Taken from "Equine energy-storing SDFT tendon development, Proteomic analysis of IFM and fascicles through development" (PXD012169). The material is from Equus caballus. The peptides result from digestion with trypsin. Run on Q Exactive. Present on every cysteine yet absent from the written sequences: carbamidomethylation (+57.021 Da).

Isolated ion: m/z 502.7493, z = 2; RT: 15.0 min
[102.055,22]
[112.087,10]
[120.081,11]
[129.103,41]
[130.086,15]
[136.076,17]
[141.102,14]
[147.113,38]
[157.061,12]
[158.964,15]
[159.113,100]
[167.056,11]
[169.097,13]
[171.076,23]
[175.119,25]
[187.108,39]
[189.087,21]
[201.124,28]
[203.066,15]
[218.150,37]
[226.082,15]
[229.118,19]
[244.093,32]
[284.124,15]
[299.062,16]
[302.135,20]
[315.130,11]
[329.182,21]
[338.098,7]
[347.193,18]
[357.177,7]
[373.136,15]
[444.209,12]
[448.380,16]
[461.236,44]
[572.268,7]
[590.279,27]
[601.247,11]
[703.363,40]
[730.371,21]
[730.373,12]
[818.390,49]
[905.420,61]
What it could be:
  VSDLENEAK: firm, 99%
Calculated mass: 1003.4822 Da; Error: +1.8 ppm; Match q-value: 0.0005; Precursor neutral mass: 1003.484 Da; Order not fixed by the main ion series: none
Ion assignments:
ion	m/z
a(2)+	159.113
y(8)+	905.420
y(7)+	818.390
y(4)+	461.236
y(1)-H2O+	129.103
y(6)+	703.363
b(2)+	187.108
y(1)+	147.113
y(2)+	218.150
internal EN	244.093
y(2)-NH3+	201.124
y(5)+	590.279
imm E	102.055
y(3)-H2O+	329.182
b(3)+	302.135
internal DL	229.118
y(3)+	347.193
y(1)-NH3+	130.086
b(3)-H2O+	284.124
internal ENE	373.136
internal SD	203.066
internal EN-H2O	226.082
b(2)-H2O+	169.097
y(4)-NH3+	444.209
internal NEA	315.130
internal LEN	357.177
y(5)-H2O+	572.268